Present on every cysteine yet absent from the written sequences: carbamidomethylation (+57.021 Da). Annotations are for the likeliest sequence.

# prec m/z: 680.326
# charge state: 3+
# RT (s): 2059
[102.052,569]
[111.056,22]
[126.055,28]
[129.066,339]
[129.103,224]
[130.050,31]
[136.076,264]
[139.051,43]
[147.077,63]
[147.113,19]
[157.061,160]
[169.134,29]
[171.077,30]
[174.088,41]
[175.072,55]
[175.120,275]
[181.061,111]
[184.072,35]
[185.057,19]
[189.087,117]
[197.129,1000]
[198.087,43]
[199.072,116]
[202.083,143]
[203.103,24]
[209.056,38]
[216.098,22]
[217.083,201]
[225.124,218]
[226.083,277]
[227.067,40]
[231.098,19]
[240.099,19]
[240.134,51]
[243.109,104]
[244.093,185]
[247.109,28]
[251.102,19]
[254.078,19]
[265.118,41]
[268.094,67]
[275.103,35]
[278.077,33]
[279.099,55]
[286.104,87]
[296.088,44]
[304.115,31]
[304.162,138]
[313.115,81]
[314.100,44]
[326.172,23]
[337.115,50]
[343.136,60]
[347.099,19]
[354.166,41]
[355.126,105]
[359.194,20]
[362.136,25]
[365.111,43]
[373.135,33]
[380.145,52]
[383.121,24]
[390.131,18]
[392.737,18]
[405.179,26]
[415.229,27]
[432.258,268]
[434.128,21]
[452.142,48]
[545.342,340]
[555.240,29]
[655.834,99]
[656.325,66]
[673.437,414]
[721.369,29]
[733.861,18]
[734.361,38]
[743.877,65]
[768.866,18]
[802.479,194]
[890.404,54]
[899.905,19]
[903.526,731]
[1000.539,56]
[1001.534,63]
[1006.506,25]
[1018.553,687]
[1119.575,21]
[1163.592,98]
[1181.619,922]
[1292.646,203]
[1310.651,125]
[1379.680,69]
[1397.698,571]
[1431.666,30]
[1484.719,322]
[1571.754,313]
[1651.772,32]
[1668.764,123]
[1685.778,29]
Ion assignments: 175.120 = y1 | 304.162 = y2 | 432.258 = y3 | 545.342 = y4 | 673.437 = y5 | 802.479 = y6 | 903.526 = y7 | 1018.553 = y8 | 1181.619 = y9 | 1310.651 = y10 | 655.834 = y10 2+ | 1397.698 = y11 | 1484.719 = y12 | 1571.754 = y13 | 225.124 = b2 | 354.166 = b3 | 555.240 = b5 | 415.229 = y3-NH3 | 392.737 = y6-H2O 2+ | 1000.539 = y8-H2O | 1001.534 = y8-NH3 | 1292.646 = y10-H2O | 1379.680 = y11-H2O | 733.861 = y12-H2O 2+ | 1668.764 = y14-NH3 | 197.129 = a2 | 326.172 = a3 | 147.077 = int SS-CO | 157.061 = int SS-H2O | 174.088 = int NS-CO | 175.072 = int SS | 184.072 = int NS-H2O | 189.087 = int SE-CO | 199.072 = int SE-H2O | 202.083 = int NS | 203.103 = int TE-CO | 216.098 = int EN-CO | 217.083 = int SE | 226.083 = int EN-H2O | 231.098 = int TE | 244.093 = int EN | 251.102 = int YD-CO | 279.099 = int YD | 286.104 = int SSE-H2O | 304.115 = int SSE | 359.194 = int TEK | 362.136 = int SEY-H2O | 380.145 = int SEY | 136.076 = Y immonium
Hits:
1. [Gln->pyro-Glu]-QIENSSSEYDTEKLKER: 99%
Modified residues: cyclisation to pyroglutamate on the N-terminus
Molecular formula: C85H135N23O35
Calculated monoisotopic mass: 2037.9491 Da
Share of listed intensity explained: 75%
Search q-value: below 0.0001

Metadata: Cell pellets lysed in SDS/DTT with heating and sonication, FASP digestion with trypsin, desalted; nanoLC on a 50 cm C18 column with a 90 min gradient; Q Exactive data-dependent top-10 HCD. Sample conditions: material: cell pellet. Proteins were subjected to digestion with trypsin. Data acquired on Q Exactive.